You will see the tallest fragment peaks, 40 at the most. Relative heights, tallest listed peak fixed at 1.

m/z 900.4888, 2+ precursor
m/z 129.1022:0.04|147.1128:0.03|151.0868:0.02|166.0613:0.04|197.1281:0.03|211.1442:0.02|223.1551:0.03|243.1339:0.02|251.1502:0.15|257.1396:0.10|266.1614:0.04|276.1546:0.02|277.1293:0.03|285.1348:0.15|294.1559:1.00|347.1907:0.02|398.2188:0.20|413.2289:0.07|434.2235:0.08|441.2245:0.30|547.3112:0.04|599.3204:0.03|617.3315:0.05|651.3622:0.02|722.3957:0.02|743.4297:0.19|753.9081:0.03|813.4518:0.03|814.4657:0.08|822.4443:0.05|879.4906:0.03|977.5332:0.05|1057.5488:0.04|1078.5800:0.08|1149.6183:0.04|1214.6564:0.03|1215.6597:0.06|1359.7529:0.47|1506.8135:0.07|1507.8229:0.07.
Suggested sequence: [Carbamyl]-IHFPLATYAPVISAEK
Reliability: good
Monoisotopic mass: 1798.9618 Da
Precursor mass error: +0.7 ppm
Share of listed intensity explained: 83%
Cleavages seen: 13 of 15
Observed mass: 1798.963 Da
Ion assignments: 294.1559 [b2] | 1359.7529 [y13] | 441.2245 [b3] | 743.4297 [y7] | 285.1348 [internal HF] | 257.1396 [internal HF-28] | 814.4657 [y8] | 434.2235 [y4] | 1078.5800 [y10] | 413.2289 [a3] | 1507.8229 [y14 isotope] | 1506.8135 [y14] | 617.3315 [internal PLATYA] | 822.4443 [y15^2+] | 977.5332 [y9] | 1149.6183 [y11] | 547.3112 [y5] | 1057.5488 [b9] | 266.1614 [a2] | 129.1022 [a1] | 753.9081 [y14^2+] | 197.1281 [internal PV] | 147.1128 [y1] | 651.3622 [b5] | 722.3957 [b6] | 276.1546 [y2] | 211.1442 [internal PL] | 347.1907 [y3]

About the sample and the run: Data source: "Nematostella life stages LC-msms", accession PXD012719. The sample is from Nematostella vectensis. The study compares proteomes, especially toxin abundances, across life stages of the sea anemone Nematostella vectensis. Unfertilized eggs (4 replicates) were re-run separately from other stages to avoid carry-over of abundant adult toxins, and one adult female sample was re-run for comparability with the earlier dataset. Protein digestion was performed with trypsin. Run on Q Exactive, fragmented with HCD.